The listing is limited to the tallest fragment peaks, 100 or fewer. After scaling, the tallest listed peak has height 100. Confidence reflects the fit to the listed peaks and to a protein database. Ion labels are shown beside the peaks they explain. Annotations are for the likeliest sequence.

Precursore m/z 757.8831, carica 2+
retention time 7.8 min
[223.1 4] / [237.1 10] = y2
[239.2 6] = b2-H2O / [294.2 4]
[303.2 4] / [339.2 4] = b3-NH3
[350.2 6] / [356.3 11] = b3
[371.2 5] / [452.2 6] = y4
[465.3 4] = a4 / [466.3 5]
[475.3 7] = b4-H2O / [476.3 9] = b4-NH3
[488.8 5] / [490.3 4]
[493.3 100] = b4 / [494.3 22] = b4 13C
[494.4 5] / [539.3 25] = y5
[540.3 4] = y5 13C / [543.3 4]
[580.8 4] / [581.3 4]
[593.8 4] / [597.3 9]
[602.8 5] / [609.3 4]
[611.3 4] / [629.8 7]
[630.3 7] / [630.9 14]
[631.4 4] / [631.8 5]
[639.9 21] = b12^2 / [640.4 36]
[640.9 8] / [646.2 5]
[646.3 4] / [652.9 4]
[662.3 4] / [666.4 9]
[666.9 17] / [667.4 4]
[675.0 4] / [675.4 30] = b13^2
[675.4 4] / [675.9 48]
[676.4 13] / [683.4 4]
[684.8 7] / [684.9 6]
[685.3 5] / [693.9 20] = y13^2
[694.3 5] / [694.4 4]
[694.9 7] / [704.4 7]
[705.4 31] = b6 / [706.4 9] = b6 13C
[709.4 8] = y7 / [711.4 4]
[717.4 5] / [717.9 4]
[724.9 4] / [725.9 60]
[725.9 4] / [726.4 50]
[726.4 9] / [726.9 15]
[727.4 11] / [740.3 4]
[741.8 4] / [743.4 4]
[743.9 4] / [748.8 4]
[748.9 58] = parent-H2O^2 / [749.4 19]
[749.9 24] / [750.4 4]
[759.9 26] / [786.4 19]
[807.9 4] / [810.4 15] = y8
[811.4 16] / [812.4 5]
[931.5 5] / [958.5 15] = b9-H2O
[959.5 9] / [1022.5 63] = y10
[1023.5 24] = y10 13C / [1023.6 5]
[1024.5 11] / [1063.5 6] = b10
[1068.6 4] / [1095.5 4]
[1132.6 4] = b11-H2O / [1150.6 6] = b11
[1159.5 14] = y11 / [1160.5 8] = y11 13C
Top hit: KQVHPDTGISSKAM[+15.9949]
Reliability: 0.99
Modified residues: oxidation on M14
Precursor error: -2.8 ppm
Cleavages seen: 10 of 13
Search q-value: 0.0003
Observed mass: 1513.752 Da
Cleavage: one end was not made by the enzyme

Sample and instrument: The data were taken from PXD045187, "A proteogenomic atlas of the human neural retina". Biological source: Homo sapiens. Sample conditions: material: neural retina; clinical group: healthy (no visual impairment). Proteolytic enzyme: chymotrypsin. The peptides were measured on timsTOF Pro 2. Fragments were measured at unit resolution, so match them within 0.5 m/z.